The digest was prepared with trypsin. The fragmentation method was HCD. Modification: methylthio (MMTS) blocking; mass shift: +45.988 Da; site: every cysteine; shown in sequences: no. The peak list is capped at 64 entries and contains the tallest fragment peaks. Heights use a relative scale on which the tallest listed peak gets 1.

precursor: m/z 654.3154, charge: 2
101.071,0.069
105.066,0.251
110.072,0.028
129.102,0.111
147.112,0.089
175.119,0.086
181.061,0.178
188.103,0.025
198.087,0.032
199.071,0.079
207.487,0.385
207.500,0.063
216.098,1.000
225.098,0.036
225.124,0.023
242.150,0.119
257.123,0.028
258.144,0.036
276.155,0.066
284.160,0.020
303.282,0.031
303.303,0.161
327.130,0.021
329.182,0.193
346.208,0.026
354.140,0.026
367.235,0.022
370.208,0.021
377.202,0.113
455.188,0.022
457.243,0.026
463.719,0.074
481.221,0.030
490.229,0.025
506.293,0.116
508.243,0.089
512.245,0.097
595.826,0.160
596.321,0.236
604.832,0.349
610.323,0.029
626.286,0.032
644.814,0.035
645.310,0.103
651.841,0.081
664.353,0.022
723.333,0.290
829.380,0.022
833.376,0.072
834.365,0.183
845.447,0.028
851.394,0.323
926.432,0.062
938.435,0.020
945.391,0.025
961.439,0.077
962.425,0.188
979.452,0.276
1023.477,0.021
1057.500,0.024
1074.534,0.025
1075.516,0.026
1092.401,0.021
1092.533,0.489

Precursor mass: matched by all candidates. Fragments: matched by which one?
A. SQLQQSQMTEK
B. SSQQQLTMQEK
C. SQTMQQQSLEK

SQLQQSQMTEK, listed as A. b and y ions matched to peaks: 12 for A, 2 for B and 4 for C.

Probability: 99%
Marked peaks: 147.112 [y(1)]; 276.155 [y(2)]; 377.202 [y(3)]; 508.243 [y(4)]; 723.333 [y(6)]; 851.394 [y(7)]; 979.452 [y(8)]; 490.229 [y(8) 2+]; 1092.533 [y(9)]; 216.098 [b(2)]; 329.182 [b(3)]; 457.243 [b(4)]; 129.102 [y(1)-H2O]; 258.144 [y(2)-H2O]; 833.376 [y(7)-H2O]; 834.365 [y(7)-NH3]; 961.439 [y(8)-H2O]; 962.425 [y(8)-NH3]; 481.221 [y(8)-H2O 2+]; 1075.516 [y(9)-NH3]; 198.087 [b(2)-H2O]; 199.071 [b(2)-NH3]; 188.103 [a(2)]; 645.310 [prec-H2O 2+]; 242.150 [int. QL]; 257.123 [int. QQ]; 370.208 [int. QLQ]; 101.071 [Imm-Q]